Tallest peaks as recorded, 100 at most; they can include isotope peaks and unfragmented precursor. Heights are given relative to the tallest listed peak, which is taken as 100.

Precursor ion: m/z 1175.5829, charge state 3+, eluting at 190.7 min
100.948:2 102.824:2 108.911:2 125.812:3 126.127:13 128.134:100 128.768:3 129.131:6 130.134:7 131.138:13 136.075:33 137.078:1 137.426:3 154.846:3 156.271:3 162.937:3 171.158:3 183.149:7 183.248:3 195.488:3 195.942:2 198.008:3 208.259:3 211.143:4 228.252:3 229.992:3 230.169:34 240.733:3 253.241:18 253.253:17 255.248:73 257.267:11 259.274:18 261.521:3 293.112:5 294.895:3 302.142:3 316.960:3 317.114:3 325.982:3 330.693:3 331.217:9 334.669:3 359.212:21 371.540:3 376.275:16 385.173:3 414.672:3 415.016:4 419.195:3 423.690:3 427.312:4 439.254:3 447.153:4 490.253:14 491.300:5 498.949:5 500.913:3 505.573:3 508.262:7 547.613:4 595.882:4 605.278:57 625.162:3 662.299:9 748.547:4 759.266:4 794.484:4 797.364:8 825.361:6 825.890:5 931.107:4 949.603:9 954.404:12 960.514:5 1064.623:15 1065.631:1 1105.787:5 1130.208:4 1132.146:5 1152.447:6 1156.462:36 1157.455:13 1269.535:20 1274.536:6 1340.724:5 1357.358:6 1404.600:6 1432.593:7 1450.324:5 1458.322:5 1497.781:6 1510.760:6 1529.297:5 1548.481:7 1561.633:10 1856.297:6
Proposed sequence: [TMT6plex]-EMN[Deamidated]GYESDLYEPLLDQFWDTK[TMT6plex]DK[TMT6plex], very strong
PTMs: a TMT 6/10/11-plex tag on the N-terminus, deamidation on N3, a TMT 6/10/11-plex tag on K21 and a TMT 6/10/11-plex tag on K23 | Elemental formula: C151[13C]12H241N30[15N]3O51S | Calculated monoisotopic mass: 3523.7314 Da | Explained intensity: 55% | Bond coverage: 14 of 22 | Organism: Mytilus galloprovincialis | Observed mass: 3523.727 Da | Order taken from the database: S7-D8, P12-W18, T20-K21
Peak labels:
tag reporter 128.134
b3 605.278
b8 1156.462
cleaved tag 230.169
immonium Y 136.075
b1 359.212
b9 1269.535
y1 376.275
y5 1064.623
b2 490.253
b8 isotope 1157.455
tag reporter 131.138
tag reporter 126.127
b6 954.404
b11 1561.633
b4 662.299
a1 331.217
y4 949.603
a5 797.364
b10 1432.593
tag reporter 130.134
b5 825.361
tag reporter 129.131
y2 491.300
int. PLLD 439.254
immonium Y isotope 137.078
y5 isotope 1065.631

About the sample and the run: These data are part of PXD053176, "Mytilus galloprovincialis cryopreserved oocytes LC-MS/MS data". Taxon: Mytilus galloprovincialis. The sample: material: oocytes; multiplexed conditions: seawater control, DMSO 1.5 M, ethylene glycol 1.5 M, each cryoprotectant with flash freezing or monitored slow freezing; fraction: 5. enzyme=trypsin. Recorded on LTQ Orbitrap Elite.